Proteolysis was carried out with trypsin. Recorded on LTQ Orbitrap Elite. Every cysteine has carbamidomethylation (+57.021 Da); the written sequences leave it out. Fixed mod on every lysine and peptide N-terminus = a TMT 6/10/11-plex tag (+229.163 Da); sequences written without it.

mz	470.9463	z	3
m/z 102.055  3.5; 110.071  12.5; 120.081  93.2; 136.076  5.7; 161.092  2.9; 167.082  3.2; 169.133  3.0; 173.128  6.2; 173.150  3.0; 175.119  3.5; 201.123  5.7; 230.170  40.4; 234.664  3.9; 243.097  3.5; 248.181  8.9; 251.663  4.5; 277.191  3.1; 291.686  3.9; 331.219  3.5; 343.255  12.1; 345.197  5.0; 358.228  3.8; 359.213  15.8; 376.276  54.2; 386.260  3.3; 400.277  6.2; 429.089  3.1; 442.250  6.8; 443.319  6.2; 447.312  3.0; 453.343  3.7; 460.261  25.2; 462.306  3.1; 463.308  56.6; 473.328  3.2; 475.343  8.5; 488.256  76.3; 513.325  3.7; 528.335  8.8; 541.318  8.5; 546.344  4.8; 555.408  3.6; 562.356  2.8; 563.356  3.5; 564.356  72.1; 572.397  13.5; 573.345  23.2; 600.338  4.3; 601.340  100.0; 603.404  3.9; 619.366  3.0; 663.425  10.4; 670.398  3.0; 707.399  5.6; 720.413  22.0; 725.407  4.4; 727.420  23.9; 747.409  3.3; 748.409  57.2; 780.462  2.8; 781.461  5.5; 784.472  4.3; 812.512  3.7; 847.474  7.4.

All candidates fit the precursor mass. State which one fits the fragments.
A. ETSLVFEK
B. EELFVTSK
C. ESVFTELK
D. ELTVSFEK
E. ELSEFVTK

Option B. Compare the matched b and y ions: 3 for A, 9 for B, 2 for C, 3 for D and 2 for E.

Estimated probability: 99%
Peaks accounted for: [(102.06, "imm E"), (120.08, "imm F"), (173.13, "int VT-CO"), (201.12, "int VT"), (230.17, "intact tag"), (331.22, "a1"), (359.21, "b1"), (376.28, "y1"), (460.26, "a2"), (463.31, "y2"), (488.26, "b2"), (546.34, "y3-H2O"), (564.36, "y3"), (573.35, "a3"), (601.34, "b3"), (663.43, "y4"), (720.41, "a4"), (748.41, "b4"), (847.47, "b5")]